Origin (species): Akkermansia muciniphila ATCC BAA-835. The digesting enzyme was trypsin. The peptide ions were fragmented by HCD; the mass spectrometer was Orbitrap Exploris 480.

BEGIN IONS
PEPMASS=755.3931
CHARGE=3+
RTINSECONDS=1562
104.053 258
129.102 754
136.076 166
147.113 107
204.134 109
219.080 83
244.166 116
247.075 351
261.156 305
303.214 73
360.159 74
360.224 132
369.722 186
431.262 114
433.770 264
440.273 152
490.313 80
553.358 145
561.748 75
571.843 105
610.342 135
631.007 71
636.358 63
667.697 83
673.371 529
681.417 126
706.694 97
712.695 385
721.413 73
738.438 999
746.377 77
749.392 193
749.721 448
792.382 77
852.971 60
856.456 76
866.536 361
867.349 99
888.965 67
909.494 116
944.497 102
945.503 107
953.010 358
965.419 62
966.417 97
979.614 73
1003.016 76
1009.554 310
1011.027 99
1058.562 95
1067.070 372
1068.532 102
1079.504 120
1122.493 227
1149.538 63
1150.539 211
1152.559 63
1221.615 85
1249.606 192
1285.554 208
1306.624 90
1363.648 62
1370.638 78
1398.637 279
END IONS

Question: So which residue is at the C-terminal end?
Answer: Lysine, written K.

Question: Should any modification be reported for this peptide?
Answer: Modifications to report: none.

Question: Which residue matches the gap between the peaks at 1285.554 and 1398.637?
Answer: With a residue mass of 113.084, leucine or isoleucine (L/I) matches the gap of 113.083.

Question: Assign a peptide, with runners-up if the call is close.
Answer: MDLSNFREEYLKGQLHRK
Confidence in the match: very strong

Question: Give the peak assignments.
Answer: y6 at 738.44, y1-H2O at 129.10, y16³⁺ at 673.37, parent-NH3³⁺ at 749.72, y17²⁺ at 1067.07, y7 at 866.54, y15²⁺ at 953.01, b2 at 247.08, y16²⁺ at 1009.55, b11 at 1398.64, y7²⁺ at 433.77, immonium M at 104.05, b9 at 1122.49, b10 at 1285.55, parent-H2O³⁺ at 749.39, y6²⁺ at 369.72, immonium Y at 136.08, y3 at 440.27, y4 at 553.36, y5 at 681.42, y14²⁺ at 909.49, y1 at 147.11, y9²⁺ at 571.84, y15-NH3²⁺ at 944.50, a2 at 219.08, y8²⁺ at 490.31, a11 at 1370.64, b13²⁺ at 792.38, b9²⁺ at 561.75, b3 at 360.16, y6-NH3 at 721.41, y8 at 979.61, y2 at 303.21